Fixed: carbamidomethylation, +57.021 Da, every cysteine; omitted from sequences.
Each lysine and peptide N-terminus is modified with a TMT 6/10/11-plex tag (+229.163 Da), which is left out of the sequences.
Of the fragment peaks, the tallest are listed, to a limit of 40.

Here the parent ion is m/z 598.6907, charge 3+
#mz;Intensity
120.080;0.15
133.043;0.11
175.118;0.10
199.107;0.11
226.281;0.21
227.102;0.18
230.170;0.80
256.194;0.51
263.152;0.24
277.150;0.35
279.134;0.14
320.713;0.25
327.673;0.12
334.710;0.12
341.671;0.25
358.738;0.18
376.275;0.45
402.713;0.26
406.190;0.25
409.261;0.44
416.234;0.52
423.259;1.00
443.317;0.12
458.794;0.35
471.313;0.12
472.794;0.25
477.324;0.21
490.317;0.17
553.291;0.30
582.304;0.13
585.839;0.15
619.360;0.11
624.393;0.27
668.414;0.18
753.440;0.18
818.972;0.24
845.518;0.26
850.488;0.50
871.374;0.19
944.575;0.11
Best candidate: KEEVPEFTK [high, 99%]
Molecular formula: C74[13C]12H139N14[15N]3O23
Theoretical neutral mass: 1793.0543 Da
Bonds covered: 7 of 8
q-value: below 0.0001
Source protein: NADPH--cytochrome P450 reductase (POR, P16435)
Protein's organism: Homo sapiens
Measured neutral mass: 1793.050 Da
Stretches of unproven order: K1-E2
Peaks accounted for: 120.080 is imm. F; 230.170 is cleaved tag; 358.738 is b_2(2+); 376.275 is y_1; 423.259 is b_3(2+); 472.794 is b_4(2+); 477.324 is y_2; 585.839 is b_6(2+); 624.393 is y_3; 753.440 is y_4; 845.518 is b_3; 850.488 is y_5; 944.575 is b_4

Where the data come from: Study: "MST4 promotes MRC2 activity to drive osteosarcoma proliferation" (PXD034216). In terms of species, the sample is from Homo sapiens. Experimental condition: strain: SaOS-2; material: osteosarcoma cells; tmt mix: MST4 overexpression and empty vector control, three replicates each. Peptides were generated by digestion with trypsin. Peptides were fragmented with HCD and the spectra were recorded on Orbitrap Fusion.